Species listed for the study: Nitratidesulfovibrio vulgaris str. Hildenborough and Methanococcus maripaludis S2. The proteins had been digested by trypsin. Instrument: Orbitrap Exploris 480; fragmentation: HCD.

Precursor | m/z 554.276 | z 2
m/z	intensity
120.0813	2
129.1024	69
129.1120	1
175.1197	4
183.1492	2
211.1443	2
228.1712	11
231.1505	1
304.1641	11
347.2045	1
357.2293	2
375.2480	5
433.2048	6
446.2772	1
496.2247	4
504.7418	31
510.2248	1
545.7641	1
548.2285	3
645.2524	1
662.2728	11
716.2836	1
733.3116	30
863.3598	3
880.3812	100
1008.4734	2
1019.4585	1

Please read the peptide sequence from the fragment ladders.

Precursor m/z 554.276, charge 2+, neutral mass 1106.537 Da.

y series (read from the C-terminus; start 19.018, water plus a proton):
y1 175.1197: +156.1019 = R
y2 304.1641: +129.0444 = E
y3 433.2048: +129.0407 = E
y4 548.2285: +115.0237 = D
y5 662.2728: +114.0443 = N
y6 733.3116: +71.0388 = A
y7 880.3812: +147.0696 = F
y8 1008.4734: +128.0922 = K
The gap from the last y ion to the whole peptide (MH+) is 99.07, which corresponds to V

b series, N-terminal end first, starting from the mass of a proton (1.007):
b2 228.1712: +227.1639 = a gap that fits K + V (order open)
b4 446.2772: +218.1060 = a gap that fits A + F (order open)

The matched peptide reads VKFANDEER and has a calculated mass of 1106.536 Da.

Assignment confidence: secure, 99%
Labelled peaks: Imm-F 120.0813; Imm-R 129.1120; y1 175.1197; b2-NH3 211.1443; b2 228.1712; y2 304.1641; b3-H2O 357.2293; y3 433.2048; b4 446.2772; y8-NH3^2 496.2247; y8^2 504.7418; precursor-NH3^2 545.7641; y4 548.2285; y5-NH3 645.2524; y5 662.2728; y6-NH3 716.2836; y6 733.3116; y7-NH3 863.3598; y7 880.3812; y8 1008.4734